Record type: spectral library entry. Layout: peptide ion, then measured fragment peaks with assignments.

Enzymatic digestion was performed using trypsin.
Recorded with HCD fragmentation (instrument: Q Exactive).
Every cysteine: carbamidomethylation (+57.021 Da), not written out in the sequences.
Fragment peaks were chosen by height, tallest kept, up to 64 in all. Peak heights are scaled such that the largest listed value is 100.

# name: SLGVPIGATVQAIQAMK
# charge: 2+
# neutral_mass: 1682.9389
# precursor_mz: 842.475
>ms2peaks
124.18:2 129.10:18[y1-H2O] 147.11:3[y1] 147.52:2 147.53:5 147.64:3 173.13:16[a2] 183.15:21[internal PI-CO]
201.12:26[b2] 211.14:12[internal PI] 217.13:2 221.13:2 245.13:2 255.17:2 258.14:77[b3] 268.17:5[internal PIG]
278.15:3[y2] 311.21:4 312.19:2 314.17:3 329.22:42[a4] 339.20:9[b4-H2O] 349.19:3[y3] 357.21:17[b4]
422.24:3 440.25:4[internal PIGAT] 454.27:2[b5] 477.25:7[y4] 521.31:3 539.32:3[internal PIGATV] 557.31:2 567.35:2[b6]
590.33:5[y5] 655.37:6[y13-H2O^2] 661.37:7[y6] 664.37:65[y13^2] 667.38:3 713.91:2[y14^2] 738.41:4 772.40:2[y7-NH3]
789.42:10[y7] 836.36:2 851.50:4 878.47:2 888.49:8[y8] 907.40:2 956.55:4 971.47:2
979.57:3 989.54:14[y9] 1050.59:5 1060.58:6[y10] 1108.57:4 1117.60:38[y11] 1145.64:4 1181.64:3
1182.63:2 1200.65:2 1202.65:6 1224.62:3 1230.69:6[y12] 1273.68:5 1310.72:2[y13-NH3] 1327.74:100[y13]
Certainty: 0.99

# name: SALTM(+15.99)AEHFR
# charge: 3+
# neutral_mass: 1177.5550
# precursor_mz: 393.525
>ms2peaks
84.05:5[immonium E-H2O] 84.08:9 86.10:64[immonium L/I] 87.06:11 88.04:6 96.82:10 104.05:5[immonium M] 110.07:5[immonium H]
117.10:29 120.08:16[immonium F] 127.09:7 129.10:9 130.09:4 131.08:43[a2] 133.06:5 136.08:8
143.12:34 147.11:5 155.12:5 157.13:4 159.08:15[b2] 171.11:11 175.12:18[y1] 183.11:5
185.09:5 187.14:5 194.08:5 197.13:4 200.14:25 211.11:21 215.14:4 223.11:11
228.13:50 232.14:10 242.15:5 263.14:21 275.17:4 322.19:5[y2] 328.20:4 334.22:20
341.22:8 343.21:4 345.22:18 371.69:7[y6-CH4SO^2] 375.12:6 391.71:6 403.68:8[y6^2] 422.21:11[y7-CH4SO^2]
444.29:33 454.21:15[y7^2] 459.25:8[y3] 459.31:5 476.77:6 478.75:4[y8-CH4SO^2] 510.75:6[y8^2] 557.38:100
588.29:5[y4] 659.33:17[y5] 668.41:16 685.43:9 742.36:7[y6-CH4SO] 782.41:4 786.41:4 806.36:5[y6]
Certainty: 0.99